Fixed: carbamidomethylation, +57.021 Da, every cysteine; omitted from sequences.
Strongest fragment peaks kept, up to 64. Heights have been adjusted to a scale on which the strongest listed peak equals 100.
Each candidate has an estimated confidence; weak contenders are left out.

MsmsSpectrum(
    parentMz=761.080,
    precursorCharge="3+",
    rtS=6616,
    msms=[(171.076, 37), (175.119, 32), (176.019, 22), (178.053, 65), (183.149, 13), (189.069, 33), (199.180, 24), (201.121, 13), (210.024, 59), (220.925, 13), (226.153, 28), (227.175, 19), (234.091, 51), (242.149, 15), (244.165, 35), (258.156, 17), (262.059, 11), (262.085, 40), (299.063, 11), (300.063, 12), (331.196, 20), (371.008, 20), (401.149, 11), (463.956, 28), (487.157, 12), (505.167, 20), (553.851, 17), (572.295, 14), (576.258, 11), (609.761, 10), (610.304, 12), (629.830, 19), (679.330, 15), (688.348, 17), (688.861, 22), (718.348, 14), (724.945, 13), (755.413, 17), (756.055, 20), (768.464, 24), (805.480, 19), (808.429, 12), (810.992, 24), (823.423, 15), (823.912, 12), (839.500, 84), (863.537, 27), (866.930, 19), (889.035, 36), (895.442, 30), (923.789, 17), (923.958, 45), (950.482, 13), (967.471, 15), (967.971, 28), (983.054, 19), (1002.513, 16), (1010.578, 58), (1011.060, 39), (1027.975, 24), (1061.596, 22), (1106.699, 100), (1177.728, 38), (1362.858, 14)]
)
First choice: CTGGEVGATSALAPKIGPLGLSPK 90%
Modified residues: only the fixed ones
Monoisotopic mass: 2280.2148 Da
Explained intensity: 41%
Observed mass: 2280.218 Da
Order not shown by the fragments: C1-T2, G3-E5, A8-T9, S10-L12, P14-I16, G17-L21, P23-K24
Matched peaks: y2+ +PK 244.165, y3+ +S 331.196, y8+ 768.464, y11+ +PKI 1106.699, y11++ 553.851, y12+ +A 1177.728, y15++ +SAL 724.945, y17++ +AT 810.992, y18++ +G 839.500, y19++ +V 889.035, y22++ +GGE 1010.578, b2+ +CT 262.085, b5+ +GGE 505.167, y2-H2O+ 226.153, y5-H2O++ 242.149, y9-H2O+ 863.537, b5-H2O+ 487.157, a2+ 234.091, prec-NH3+++ 755.413

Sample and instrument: The study covers Homo sapiens and Mus musculus. Peptides were generated by digestion with trypsin. The peptides were measured on Q Exactive.